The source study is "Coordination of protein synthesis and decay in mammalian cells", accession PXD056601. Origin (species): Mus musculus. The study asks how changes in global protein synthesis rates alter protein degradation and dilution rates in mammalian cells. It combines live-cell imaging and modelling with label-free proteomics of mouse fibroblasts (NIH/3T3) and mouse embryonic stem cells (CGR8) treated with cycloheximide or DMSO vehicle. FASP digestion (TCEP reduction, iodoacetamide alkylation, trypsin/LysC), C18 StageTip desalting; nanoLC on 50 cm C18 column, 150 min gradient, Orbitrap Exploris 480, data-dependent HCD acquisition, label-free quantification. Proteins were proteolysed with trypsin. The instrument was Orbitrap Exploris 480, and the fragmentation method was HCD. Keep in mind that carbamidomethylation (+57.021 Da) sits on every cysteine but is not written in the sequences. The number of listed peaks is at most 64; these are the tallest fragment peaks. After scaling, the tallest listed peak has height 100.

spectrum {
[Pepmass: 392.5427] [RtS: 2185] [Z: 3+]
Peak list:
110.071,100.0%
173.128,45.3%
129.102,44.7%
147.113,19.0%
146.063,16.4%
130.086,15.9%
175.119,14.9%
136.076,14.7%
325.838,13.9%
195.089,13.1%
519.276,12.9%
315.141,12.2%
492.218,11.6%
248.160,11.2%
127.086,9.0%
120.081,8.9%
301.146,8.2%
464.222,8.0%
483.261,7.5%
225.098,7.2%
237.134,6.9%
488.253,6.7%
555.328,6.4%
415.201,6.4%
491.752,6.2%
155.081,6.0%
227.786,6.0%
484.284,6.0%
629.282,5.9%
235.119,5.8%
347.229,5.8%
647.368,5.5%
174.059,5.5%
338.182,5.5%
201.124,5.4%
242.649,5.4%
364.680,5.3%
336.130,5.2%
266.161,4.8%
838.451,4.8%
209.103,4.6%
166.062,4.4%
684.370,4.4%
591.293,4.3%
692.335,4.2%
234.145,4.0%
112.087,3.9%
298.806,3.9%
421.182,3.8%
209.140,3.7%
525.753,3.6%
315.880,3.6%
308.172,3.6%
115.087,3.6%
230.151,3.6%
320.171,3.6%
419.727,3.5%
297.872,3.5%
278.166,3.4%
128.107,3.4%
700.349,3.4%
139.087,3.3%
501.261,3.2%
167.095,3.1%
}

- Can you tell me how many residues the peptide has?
  Its length is 11 residues.

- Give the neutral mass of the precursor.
  Computed: 1174.606 Da. Method: (m/z − 1.00728) × 3.

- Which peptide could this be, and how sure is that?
  TVHGPEAHVTK
Confidence in the match: near certain, 99%

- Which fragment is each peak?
  147.11 y1
248.16 y2
347.23 y3
484.28 y4
242.65 y4^2
555.33 y5
278.17 y5^2
684.37 y6
838.45 y8
419.73 y8^2
488.25 y9^2
325.84 y9^3
201.12 b2
338.18 b3
692.34 b7
415.20 b8^2
129.10 y1-18
130.09 y1-17
230.15 y2-18
320.17 b3-18
173.13 a2
127.09 int(GP-28)
155.08 int(GP)
167.10 int(HG-28)
195.09 int(HG)
209.10 int(AH)
209.14 int(VH-28)
237.13 int(VH)
308.17 int(AHV)
421.18 int(HGPE)
110.07 immonium H